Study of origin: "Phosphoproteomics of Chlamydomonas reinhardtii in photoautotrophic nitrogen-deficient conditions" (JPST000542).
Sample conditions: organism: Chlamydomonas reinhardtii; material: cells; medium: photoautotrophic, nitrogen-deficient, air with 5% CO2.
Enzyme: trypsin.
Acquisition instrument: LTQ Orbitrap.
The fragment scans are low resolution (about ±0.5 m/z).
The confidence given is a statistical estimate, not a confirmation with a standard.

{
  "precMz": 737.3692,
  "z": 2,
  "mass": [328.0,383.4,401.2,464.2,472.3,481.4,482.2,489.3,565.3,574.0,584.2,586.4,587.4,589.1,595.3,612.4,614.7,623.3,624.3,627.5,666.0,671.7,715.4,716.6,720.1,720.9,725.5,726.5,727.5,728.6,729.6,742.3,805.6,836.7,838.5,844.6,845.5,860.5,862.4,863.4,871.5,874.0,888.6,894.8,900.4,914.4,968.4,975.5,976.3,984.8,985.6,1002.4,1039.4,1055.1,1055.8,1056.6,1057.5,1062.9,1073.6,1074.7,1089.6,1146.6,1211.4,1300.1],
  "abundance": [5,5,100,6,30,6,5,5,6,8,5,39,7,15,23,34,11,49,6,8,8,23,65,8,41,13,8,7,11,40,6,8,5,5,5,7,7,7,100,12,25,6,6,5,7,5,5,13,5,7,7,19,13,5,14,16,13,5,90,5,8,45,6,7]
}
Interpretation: DLVGNLFENAPER
Match confidence: almost certain, 99%
Lower-ranked matches: none found
Formula: C64H100N18O22; Calculated mass: 1472.7260 Da; Precursor mass error: -1.4 ppm; Matched intensity: 71%; Order not shown by the fragments: D1-L2, P11-R13
Identified fragments: y(3) +PER 401.2; y(4) +A 472.3; y(5) +N 586.4; y(6) +E 715.4; y(7) +F 862.4; y(8) +L 975.5; y(9) +N 1089.6; y(10) +G 1146.6; y(10)^2 574.0; y(11)^2 +V 623.3; b(6) 612.4; b(9) +FEN 1002.4; b(10) +A 1073.6; y(7)-NH3 845.5; b(5)-H2O 481.4; b(6)-NH3 595.3; b(7)-NH3 742.3; b(8)-NH3 871.5; b(10)-NH3 1056.6; a(8) 860.5; parent-H2O^2 728.6; y(5) 13C 587.4; y(7) 13C 863.4; y(8) 13C 976.3; b(10)-NH3 13C 1057.5; b(10) 13C 1074.7